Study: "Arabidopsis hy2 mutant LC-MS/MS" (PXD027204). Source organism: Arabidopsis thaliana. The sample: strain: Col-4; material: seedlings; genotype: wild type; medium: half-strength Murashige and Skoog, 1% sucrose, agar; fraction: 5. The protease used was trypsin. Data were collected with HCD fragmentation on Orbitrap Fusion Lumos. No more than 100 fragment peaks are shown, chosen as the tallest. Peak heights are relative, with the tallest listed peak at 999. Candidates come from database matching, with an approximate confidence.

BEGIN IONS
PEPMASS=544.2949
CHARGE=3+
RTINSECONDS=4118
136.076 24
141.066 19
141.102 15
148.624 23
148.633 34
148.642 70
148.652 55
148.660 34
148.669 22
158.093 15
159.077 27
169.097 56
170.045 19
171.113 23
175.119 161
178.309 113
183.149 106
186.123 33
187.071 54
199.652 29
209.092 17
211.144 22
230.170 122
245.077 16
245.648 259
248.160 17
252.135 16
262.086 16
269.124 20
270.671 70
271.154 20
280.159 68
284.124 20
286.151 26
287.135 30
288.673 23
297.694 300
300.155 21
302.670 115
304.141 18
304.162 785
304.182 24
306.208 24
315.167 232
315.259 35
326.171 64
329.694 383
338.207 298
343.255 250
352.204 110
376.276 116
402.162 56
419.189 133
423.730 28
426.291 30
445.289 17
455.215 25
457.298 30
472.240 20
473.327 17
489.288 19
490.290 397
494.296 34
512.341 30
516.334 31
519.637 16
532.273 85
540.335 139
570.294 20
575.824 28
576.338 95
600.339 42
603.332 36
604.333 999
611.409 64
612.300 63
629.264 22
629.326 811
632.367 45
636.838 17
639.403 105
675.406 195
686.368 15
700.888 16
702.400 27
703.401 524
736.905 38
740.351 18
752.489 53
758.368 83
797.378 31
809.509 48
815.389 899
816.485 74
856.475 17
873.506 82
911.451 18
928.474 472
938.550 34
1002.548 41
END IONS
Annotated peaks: 175.119 y1+ +R; 304.162 y2+ +E; 419.189 y3+ +D; 532.273 y4+ +I; 629.326 y5+ +P; 315.167 y5++; 758.368 y6+ +E; 815.389 y7+ +G; 928.474 y8+ +L; 343.255 b1+ +[TMT6plex]-I; 490.290 b2+ +M[Oxidation]; 604.333 b3+ +N; 703.401 b4+ +V; 816.485 b5+ +L; 873.506 b6+ +G; 1002.548 b7+ +E; 158.093 y1-NH3+; 286.151 y2-H2O+; 287.135 y2-NH3+; 402.162 y3-NH3+; 612.300 y5-NH3+; 740.351 y6-H2O+; 797.378 y7-H2O+; 911.451 y8-NH3+; 426.291 b2-CH4SO+; 540.335 b3-CH4SO+; 639.403 b4-CH4SO+; 686.368 b4-NH3+; 752.489 b5-CH4SO+; 809.509 b6-CH4SO+; 856.475 b6-NH3+; 938.550 b7-CH4SO+; 315.259 a1+; 576.338 a3+; 675.406 a4+; 159.077 internal GE-CO; 171.113 internal LG; 183.149 internal PI-CO; 187.071 internal GE; 211.144 internal PI; 245.077 internal DE; 262.086 internal M[Oxidation]N; 284.124 internal GEP; 300.155 internal LGE; 326.171 internal PID; 455.215 internal EPID; 230.170 whole tag
Putative peptide: [TMT6plex]-IM[Oxidation]NVLGEPIDER 99%
Modified residues: a TMT 6/10/11-plex tag on the N-terminus and oxidation on M2 | Chemical formula: C67[13C]4H120N17[15N]O23S | Explained intensity: 71% | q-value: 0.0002